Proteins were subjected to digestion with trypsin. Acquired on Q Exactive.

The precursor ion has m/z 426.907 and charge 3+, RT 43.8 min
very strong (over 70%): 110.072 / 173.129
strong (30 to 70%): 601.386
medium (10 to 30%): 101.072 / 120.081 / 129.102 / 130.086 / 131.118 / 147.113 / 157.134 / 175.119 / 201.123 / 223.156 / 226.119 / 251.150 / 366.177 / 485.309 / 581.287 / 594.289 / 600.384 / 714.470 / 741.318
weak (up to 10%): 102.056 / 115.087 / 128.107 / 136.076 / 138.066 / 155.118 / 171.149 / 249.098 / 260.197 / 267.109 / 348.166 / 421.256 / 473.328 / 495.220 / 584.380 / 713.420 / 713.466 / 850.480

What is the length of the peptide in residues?
11 amino acid residues.

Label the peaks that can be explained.
147.11: y1
260.20: y2
485.31: y4
584.38: y5
713.42: y6
850.48: y7
201.12: b2
129.10: y1-H2O
130.09: y1-NH3
173.13: a2
226.12: int(PQ)
249.10: int(EH-H2O)
267.11: int(EH)
348.17: int(VEH-H2O)
366.18: int(VEH)
495.22: int(VEHE)
101.07: immonium Q
102.06: immonium E
110.07: immonium H

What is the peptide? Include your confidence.
TVVEHEVPQLK
How sure: very strong

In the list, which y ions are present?
y1, y2, y4, y5, y6 and y7.

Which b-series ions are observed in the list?
b2.